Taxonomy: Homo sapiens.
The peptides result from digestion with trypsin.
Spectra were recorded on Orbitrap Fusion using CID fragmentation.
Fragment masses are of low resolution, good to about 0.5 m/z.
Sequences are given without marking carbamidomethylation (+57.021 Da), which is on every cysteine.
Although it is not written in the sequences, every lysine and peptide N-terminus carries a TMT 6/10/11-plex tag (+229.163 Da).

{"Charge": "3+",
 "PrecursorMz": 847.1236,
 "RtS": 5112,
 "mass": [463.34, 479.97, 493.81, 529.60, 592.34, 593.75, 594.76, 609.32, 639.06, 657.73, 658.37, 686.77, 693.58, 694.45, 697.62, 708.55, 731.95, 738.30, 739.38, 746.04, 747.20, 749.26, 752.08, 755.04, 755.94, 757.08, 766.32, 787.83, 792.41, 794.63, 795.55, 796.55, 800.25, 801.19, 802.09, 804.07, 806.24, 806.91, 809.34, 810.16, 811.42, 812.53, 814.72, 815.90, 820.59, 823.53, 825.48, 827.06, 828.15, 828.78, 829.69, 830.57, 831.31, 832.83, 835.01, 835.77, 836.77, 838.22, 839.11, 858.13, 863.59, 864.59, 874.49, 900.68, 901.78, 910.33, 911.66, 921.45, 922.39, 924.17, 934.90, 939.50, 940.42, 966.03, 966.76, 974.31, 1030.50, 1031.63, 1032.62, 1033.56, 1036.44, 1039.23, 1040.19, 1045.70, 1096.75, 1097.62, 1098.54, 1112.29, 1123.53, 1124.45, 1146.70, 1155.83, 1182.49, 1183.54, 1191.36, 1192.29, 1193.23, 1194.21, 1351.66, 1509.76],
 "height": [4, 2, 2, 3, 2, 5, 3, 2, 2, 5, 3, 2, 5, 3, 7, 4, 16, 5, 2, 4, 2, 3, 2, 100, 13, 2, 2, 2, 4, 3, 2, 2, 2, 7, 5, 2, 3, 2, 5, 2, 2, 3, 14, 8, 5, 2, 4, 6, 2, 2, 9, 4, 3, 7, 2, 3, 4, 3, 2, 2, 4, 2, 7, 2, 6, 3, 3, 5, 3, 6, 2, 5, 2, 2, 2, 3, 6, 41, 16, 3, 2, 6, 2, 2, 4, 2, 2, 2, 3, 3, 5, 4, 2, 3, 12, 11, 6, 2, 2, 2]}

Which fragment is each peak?
y2 463.34, y3 592.34, y4 693.58, y6 863.59, y8 1031.63, y9 1146.70, y11++ 801.19, y12++ 858.13, y16++ 1112.29, b3 609.32, b4 738.30, b5 825.48, b6 939.50, b9++ 755.04, y4 M+1 694.45, b4 M+1 739.38, y6 M+1 864.59, b6 M+1 940.42, y8 M+1 1032.62

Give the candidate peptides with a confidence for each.
1) SYEESNPKDPAAVTESK - almost certain

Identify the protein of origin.
Signal peptide peptidase (HM13, Q8TCT9), residues 345 to 361.

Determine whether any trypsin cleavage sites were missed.
1 missed, following K8.